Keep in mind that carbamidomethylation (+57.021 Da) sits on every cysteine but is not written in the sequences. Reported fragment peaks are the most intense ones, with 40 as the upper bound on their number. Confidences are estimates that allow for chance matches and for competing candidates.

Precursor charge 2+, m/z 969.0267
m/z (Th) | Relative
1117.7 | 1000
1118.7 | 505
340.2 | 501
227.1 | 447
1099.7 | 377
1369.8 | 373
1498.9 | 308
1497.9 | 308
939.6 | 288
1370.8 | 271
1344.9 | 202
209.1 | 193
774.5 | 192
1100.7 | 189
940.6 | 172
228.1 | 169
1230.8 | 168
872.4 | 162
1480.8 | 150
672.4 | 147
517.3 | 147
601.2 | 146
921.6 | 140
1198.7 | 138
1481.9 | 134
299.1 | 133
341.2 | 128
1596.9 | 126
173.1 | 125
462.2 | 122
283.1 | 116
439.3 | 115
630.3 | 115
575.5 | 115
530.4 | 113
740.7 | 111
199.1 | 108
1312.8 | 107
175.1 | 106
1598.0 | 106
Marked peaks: b3-17 (199.1), b4-18 (299.1), b5-18 (462.2), y5 (517.3), b6-18 (575.5), y8 (774.5), y9 (921.6), y11-18 (1099.7), y11 (1117.7), y11 isotope (1118.7), y12 (1230.8), y13 (1344.9)
Best hit: AGSTYLNLPVFGTVAEAVK - good
Molecular formula: C89H141N21O27
Cleavages seen: 6 of 18
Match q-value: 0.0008
From protein: Succinate--CoA ligase [ADP-forming] subunit alpha, mitochondrial (Tb03.48O8.710, Q582T6)
Protein positions: 50-68
Taxon: Trypanosoma brucei
Neutral mass: 1936.039 Da
Order not fixed by the main ion series: A1-L6, P9-V10, G12-V14, A15-K19

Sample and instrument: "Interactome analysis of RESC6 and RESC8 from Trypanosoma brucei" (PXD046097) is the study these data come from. Organism of origin: Trypanosoma brucei. Experimental condition: strain: procyclic form 29-13; material: mitochondrial extract; extract: streptavidin pulldown of biotinylated proteins; genotype: RESC8-TurboID, RESC14 RNAi. Peptides were produced with trypsin as the protease. The measurements used Orbitrap Fusion Lumos as the mass spectrometer and HCD for fragmentation. MS2 resolution: low (0.5 m/z tolerance).